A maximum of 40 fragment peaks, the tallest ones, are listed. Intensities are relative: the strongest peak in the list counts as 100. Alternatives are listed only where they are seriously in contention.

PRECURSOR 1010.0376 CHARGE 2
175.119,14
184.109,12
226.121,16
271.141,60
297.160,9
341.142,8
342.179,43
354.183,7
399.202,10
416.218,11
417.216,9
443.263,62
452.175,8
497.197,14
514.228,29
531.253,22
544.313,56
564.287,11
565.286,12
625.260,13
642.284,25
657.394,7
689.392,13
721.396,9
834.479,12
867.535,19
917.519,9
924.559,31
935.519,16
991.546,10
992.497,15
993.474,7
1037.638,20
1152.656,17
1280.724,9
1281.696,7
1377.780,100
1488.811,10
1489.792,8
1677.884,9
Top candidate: [Carbamidomethyl]-VNAGDQPGADLGPLITPQAK
Confidence in the match: leaning, 70%
Ions assigned: 443.26 is y4, 544.31 is y5, 657.39 is y6, 867.54 is y8, 924.56 is y9, 1037.64 is y10, 1152.66 is y11, 1280.72 is y13, 1377.78 is y14, 689.39 is y14(2+), 1677.88 is y17, 271.14 is b2, 342.18 is b3, 399.20 is b4, 514.23 is b5, 642.28 is b6, 1488.81 is y15-NH3, 497.20 is b5-NH3, 625.26 is b6-NH3, 226.12 is internal QP

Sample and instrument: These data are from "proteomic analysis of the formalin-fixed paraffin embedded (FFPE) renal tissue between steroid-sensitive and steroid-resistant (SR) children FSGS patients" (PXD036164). The sample was prepared from Homo sapiens. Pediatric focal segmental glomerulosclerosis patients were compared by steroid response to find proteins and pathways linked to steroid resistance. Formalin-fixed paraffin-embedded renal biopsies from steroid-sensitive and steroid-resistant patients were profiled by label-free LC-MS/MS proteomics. enzyme=trypsin. The peptide ions were fragmented by HCD; the mass spectrometer was Q Exactive HF.